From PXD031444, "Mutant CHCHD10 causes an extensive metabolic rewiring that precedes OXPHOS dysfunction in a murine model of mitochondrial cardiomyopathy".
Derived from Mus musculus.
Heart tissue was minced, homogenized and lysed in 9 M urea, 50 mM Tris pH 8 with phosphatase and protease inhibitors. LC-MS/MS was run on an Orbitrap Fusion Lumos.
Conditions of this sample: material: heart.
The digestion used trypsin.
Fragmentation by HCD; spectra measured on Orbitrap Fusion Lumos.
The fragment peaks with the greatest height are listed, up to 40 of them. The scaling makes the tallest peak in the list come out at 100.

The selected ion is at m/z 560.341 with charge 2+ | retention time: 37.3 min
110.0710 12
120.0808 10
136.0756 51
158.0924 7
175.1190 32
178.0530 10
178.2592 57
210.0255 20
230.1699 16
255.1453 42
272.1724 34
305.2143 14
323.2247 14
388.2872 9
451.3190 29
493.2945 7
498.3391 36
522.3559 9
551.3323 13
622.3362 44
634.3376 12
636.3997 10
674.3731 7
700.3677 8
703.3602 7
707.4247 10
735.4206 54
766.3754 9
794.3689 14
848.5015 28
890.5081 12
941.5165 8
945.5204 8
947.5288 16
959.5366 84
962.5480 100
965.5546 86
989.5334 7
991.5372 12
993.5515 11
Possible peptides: {"(+304.21)-STELIPR": 0.99}
PTMs: a TMTpro tag on the N-terminus; Theoretical neutral mass: 1118.6620 Da; Share of listed intensity explained: 33%; Bonds covered: 5 of 6
Ion assignments:
y1-NH3	158.09
y1	175.12
y2-NH3	255.15
y2	272.17
tag ion	305.21
b2	493.29
y4	498.34
p-H2O^2	551.33
b3	622.34
a4	707.42
b4	735.42
b5	848.50